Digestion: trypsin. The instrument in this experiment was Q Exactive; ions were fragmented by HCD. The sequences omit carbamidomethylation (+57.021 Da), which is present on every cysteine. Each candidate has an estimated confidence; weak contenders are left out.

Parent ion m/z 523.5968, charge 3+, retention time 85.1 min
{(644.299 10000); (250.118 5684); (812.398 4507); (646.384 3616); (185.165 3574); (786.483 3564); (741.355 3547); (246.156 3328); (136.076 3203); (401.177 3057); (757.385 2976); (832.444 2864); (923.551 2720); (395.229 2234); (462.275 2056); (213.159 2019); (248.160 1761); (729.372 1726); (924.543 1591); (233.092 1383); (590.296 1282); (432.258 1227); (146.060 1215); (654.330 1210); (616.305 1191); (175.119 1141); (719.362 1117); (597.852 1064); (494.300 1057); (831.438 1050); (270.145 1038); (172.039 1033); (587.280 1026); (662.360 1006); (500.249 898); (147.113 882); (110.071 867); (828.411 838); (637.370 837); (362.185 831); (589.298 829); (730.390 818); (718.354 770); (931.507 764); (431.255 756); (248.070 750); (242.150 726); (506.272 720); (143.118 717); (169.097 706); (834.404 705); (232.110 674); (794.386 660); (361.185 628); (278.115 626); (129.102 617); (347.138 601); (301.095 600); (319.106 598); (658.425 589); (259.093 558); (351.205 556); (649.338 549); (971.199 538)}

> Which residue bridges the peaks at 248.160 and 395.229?
The residue matching the gap of 147.069 is phenylalanine (F), residue mass 147.068.

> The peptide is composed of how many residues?
14 residues long.

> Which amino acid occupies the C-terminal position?
Lysine, K.

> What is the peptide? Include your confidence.
REDVSGIASCVFTK
Probability: 0.99

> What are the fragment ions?
* 147.11 = y1
* 248.16 = y2
* 395.23 = y3
* 494.30 = y4
* 654.33 = y5
* 741.36 = y6
* 812.40 = y7
* 401.18 = b3
* 500.25 = b4
* 587.28 = b5
* 644.30 = b6
* 757.39 = b7
* 828.41 = b8
* 129.10 = y1-H2O
* 362.19 = y6-H2O^2
* 794.39 = y7-H2O
* 616.31 = a6
* 242.15 = internal GIA
* 301.10 = internal ASC-H2O
* 319.11 = internal ASC
* 347.14 = internal SCV

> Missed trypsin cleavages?
1, namely after R1.

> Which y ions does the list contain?
y1, y2, y3, y4, y5, y6 and y7.

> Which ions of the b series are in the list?
b3, b4, b5, b6, b7 and b8.